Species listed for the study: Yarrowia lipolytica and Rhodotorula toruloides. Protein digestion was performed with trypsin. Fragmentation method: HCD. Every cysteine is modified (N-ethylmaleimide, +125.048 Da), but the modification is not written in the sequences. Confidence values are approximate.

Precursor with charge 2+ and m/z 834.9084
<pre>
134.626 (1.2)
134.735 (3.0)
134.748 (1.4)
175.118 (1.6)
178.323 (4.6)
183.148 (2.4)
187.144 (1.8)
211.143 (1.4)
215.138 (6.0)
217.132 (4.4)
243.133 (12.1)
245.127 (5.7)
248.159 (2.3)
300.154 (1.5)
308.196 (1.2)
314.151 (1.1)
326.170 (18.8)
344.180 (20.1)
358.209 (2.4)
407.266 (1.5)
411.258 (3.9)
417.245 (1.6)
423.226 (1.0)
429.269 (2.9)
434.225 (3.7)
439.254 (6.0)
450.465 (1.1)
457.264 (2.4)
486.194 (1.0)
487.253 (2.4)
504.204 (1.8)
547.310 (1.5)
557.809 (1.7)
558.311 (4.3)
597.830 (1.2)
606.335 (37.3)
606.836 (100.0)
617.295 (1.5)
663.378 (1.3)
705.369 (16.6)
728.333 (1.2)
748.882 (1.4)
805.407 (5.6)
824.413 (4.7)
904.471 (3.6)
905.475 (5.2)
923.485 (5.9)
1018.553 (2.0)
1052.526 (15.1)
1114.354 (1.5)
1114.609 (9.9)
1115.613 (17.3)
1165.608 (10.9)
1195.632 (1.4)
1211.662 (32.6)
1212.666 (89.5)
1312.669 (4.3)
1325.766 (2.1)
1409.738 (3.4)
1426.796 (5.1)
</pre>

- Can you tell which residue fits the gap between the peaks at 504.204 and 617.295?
  The residue matching the gap of 113.091 is leucine or isoleucine (L/I), residue mass 113.084.

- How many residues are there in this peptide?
  It contains 15 residues.

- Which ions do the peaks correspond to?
    248.159 y2
  434.225 y4
  547.310 y5
  824.413 y7
  923.485 y8
  1052.526 y9
  1165.608 y10
  1312.669 y11
  1409.738 y12
  705.369 y12++
  748.882 y13++
  504.204 b5
  617.295 b6
  905.475 y8-H2O
  486.194 b5-H2O
  728.333 b7-H2O

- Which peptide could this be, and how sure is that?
  DGSPFIEVNYLGETK
Probability correct: 99%
Likely also present: LETLPPIVSATEIER [z=2] - y1 175.118, b2 243.133, b3 344.180, y3 417.245, b4 457.264, y7 805.407, y8 904.471, y10 1114.609, y11 1211.662